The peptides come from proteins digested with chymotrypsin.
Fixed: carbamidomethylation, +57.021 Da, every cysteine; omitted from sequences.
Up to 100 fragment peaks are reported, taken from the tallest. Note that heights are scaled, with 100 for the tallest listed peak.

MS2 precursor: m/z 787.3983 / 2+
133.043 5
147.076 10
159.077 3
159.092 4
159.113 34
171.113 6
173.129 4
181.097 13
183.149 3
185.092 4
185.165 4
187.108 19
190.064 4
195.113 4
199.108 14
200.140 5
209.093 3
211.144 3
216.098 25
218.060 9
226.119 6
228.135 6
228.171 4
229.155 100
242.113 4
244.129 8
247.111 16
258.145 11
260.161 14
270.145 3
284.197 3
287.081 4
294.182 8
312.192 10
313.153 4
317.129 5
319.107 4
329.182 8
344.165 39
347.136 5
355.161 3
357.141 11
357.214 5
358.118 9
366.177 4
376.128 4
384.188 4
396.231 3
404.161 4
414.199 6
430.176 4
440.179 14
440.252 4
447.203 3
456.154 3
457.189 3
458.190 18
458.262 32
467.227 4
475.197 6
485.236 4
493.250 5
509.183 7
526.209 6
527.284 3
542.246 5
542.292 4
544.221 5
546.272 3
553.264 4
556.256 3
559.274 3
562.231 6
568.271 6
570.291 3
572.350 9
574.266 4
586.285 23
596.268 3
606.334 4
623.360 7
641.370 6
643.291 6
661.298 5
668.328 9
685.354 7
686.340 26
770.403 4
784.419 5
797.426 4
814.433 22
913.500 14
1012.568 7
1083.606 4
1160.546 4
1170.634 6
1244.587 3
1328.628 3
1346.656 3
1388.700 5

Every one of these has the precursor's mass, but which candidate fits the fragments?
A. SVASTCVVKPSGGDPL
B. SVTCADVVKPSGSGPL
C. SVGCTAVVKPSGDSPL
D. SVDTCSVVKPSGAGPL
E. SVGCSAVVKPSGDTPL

Answer: E, SVGCSAVVKPSGDTPL. For the b and y ions, the match counts are 4 for A, 2 for B, 5 for C, 4 for D and 13 for E.

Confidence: 0.99
Fragment ions:
m/z 133.043: C(cam) immonium
m/z 159.113: a2
m/z 187.108: b2
m/z 211.144: y2-H2O
m/z 226.119: b3-H2O
m/z 229.155: y2
m/z 242.113: internal PSG
m/z 244.129: b3
m/z 258.145: internal SAV
m/z 312.192: y3-H2O
m/z 317.129: internal VGC
m/z 319.107: internal CSA
m/z 357.141: internal PSGD
m/z 357.214: internal SAVV
m/z 376.128: internal GCSA
m/z 404.161: b4
m/z 458.190: internal PSGDT
m/z 544.221: b6-H2O
m/z 562.231: b6
m/z 643.291: b7-H2O
m/z 661.298: b7
m/z 668.328: y7-H2O
m/z 686.340: y7
m/z 814.433: y8
m/z 913.500: y9
m/z 1012.568: y10
m/z 1083.606: y11
m/z 1170.634: y12
m/z 1244.587: b13
m/z 1328.628: b14-NH3